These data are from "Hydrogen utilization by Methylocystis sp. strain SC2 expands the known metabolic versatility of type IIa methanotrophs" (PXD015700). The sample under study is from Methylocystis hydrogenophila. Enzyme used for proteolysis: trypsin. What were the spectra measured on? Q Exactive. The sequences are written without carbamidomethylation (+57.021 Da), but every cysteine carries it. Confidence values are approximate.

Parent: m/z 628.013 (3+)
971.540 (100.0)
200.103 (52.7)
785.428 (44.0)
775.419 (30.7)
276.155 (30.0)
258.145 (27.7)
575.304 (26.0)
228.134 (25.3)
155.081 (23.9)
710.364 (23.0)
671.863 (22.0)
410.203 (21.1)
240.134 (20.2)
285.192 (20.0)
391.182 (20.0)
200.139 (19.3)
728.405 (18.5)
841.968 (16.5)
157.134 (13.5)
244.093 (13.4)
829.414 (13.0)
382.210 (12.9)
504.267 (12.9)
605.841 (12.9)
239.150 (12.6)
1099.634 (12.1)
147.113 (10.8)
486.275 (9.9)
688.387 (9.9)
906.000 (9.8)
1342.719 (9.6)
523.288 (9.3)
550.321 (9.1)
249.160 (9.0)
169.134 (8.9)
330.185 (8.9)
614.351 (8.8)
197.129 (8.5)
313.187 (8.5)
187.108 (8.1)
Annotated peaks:
971.540 y9
200.103 b3
785.428 y14²⁺
775.419 y7
276.155 y2
258.145 y2-H2O
575.304 y5
228.134 internal LN
671.863 y12²⁺
410.203 b5-NH3
285.192 a4
391.182 y3
200.139 internal LN-CO
728.405 y13²⁺
841.968 y15²⁺
244.093 internal DQ
504.267 y4
605.841 y11-NH3²⁺
1099.634 y10
147.113 y1
486.275 y9²⁺
688.387 y6
906.000 y17²⁺
1342.719 y12
523.288 b6-NH3
550.321 y10²⁺
169.134 internal PV-CO
614.351 y11²⁺
197.129 internal PV
313.187 b4
187.108 internal VS
Match: AGALNIDQKPVSIAIDEK
Certainty: very strong
Modified residues: none; Elemental formula: C82H140N22O28; Calculated monoisotopic mass: 1881.0207 Da; Backbone bonds with an ion: 15 of 17; Precursor neutral mass: 1881.017 Da; Order not shown by the fragments: G2-A3, P10-V11